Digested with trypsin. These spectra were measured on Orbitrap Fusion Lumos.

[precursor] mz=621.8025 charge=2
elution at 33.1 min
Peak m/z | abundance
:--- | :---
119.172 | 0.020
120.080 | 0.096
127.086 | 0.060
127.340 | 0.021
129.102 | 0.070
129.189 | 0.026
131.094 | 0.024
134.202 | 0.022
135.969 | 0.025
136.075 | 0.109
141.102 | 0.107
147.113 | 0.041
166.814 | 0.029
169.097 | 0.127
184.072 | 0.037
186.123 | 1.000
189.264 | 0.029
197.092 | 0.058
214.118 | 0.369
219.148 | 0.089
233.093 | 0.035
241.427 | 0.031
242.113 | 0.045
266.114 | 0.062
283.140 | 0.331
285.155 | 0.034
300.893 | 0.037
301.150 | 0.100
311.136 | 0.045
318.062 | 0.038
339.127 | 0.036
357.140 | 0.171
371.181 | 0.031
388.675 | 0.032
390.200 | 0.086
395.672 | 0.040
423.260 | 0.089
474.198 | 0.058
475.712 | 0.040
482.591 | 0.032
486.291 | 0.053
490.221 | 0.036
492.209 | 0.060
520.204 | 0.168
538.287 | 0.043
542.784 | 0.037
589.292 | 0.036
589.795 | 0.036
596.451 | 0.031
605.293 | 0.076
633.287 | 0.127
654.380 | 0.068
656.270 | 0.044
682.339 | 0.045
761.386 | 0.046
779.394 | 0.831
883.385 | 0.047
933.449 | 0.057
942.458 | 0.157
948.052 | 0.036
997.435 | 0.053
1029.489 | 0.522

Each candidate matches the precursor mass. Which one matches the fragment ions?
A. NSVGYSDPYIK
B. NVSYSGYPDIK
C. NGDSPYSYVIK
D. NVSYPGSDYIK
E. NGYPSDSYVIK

D

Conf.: 0.99
What each peak is:
129.10 → y_1-H2O
136.08 → imm. Y
147.11 → y_1
186.12 → a_2
197.09 → b_2-NH3
214.12 → b_2
242.11 → internal PGS
283.14 → b_3-H2O
301.15 → b_3
357.14 → internal PGSD
390.20 → y_7++
423.26 → y_3
520.20 → internal PGSDY
538.29 → y_4
633.29 → internal PGSDYI
682.34 → y_6
761.39 → y_7-H2O
779.39 → y_7
942.46 → y_8
1029.49 → y_9